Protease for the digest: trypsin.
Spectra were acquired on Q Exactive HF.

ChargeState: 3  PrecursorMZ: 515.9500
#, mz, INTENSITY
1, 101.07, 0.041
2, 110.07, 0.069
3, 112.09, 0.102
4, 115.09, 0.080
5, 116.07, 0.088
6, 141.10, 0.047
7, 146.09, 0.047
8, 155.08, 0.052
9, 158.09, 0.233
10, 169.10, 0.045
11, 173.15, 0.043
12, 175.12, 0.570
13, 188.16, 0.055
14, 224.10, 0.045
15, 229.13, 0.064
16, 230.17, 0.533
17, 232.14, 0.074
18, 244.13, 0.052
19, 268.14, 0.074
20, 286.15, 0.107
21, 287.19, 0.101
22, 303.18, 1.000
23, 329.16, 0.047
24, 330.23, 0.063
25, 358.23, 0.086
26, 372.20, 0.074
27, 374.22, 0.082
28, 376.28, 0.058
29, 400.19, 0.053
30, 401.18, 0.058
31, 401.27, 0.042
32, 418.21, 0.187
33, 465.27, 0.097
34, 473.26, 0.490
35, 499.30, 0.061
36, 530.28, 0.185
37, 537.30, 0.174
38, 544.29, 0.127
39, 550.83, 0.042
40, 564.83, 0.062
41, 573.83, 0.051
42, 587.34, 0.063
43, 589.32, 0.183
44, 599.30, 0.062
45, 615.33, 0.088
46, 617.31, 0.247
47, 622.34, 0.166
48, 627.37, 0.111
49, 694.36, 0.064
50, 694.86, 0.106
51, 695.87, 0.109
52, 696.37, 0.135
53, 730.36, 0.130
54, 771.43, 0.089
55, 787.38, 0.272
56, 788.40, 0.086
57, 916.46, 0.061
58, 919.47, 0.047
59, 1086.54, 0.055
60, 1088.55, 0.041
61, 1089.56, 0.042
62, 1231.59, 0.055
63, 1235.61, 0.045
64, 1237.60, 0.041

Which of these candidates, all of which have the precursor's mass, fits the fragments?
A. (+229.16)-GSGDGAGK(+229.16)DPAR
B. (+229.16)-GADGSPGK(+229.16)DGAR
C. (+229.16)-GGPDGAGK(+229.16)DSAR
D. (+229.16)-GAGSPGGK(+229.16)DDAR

Answer: B ((+229.16)-GADGSPGK(+229.16)DGAR). Count the b and y ions that match: 3 for A, 12 for B, 2 for C and 3 for D.

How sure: 90%
Marked peaks: 112.09 is Imm-R-NH3; 155.08 is int PG; 158.09 is y1-NH3; 175.12 is y1; 229.13 is y2-NH3; 230.17 is cleaved tag; 286.15 is y3-NH3; 287.19 is b1; 303.18 is y3; 330.23 is a2; 358.23 is b2; 400.19 is y4-H2O; 401.18 is y4-NH3; 418.21 is y4; 465.27 is y7 2+; 473.26 is b3; 530.28 is b4; 537.30 is y9 2+; 564.83 is b8 2+; 587.34 is int GK(+229.16)DG; 589.32 is a5; 599.30 is b5-H2O; 617.31 is b5; 622.34 is b9 2+; 627.37 is int PGK(+229.16)D